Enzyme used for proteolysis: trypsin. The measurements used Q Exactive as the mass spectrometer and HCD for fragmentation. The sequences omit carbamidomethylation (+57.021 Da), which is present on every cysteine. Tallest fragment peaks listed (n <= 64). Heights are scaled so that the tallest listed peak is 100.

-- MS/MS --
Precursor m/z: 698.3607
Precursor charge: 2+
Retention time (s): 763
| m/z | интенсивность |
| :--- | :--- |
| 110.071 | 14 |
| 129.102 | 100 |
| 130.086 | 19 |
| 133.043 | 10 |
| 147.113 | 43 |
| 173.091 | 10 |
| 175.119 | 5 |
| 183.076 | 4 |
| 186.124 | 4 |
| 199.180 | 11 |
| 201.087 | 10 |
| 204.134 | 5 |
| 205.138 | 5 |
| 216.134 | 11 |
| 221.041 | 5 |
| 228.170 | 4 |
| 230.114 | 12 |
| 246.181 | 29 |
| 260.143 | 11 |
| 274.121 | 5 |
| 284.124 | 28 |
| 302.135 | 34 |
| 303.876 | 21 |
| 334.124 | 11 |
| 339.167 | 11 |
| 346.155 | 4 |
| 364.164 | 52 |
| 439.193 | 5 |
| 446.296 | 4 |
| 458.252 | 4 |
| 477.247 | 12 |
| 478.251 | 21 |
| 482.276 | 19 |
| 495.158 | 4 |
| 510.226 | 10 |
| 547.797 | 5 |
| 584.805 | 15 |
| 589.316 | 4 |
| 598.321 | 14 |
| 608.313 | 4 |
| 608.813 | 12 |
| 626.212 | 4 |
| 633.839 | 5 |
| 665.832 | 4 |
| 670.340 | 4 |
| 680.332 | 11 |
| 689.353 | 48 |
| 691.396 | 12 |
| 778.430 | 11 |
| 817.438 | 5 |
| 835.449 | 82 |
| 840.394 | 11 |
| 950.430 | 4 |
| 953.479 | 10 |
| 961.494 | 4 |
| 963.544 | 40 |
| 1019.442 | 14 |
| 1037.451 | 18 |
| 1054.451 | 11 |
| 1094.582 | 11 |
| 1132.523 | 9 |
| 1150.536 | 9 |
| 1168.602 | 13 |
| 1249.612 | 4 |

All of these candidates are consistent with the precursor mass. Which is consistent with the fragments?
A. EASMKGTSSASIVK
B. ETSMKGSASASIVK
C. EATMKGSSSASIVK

EATMKGSSSASIVK, option C.

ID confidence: almost certain, 99%
Fragment assignments:
- y1-H2O, 129.102
- y1-NH3, 130.086
- y1, 147.113
- a2, 173.091
- b2-H2O, 183.076
- int KG, 186.124
- b2, 201.087
- y2-H2O, 228.170
- y2, 246.181
- int MK, 260.143
- b3-H2O, 284.124
- b3, 302.135
- y4, 446.296
- y10++, 482.276
- b11-H2O++, 510.226
- y11++, 547.797
- y12-H2O++, 589.316
- y12++, 598.321
- y13++, 633.839
- precursor-H2O++, 689.353
- y7, 691.396
- y8, 778.430
- y9-H2O, 817.438
- y9, 835.449
- b10, 950.430
- y10, 963.544
- b11-H2O, 1019.442
- b11, 1037.451
- y11, 1094.582
- b12-H2O, 1132.523
- b12, 1150.536
- b13, 1249.612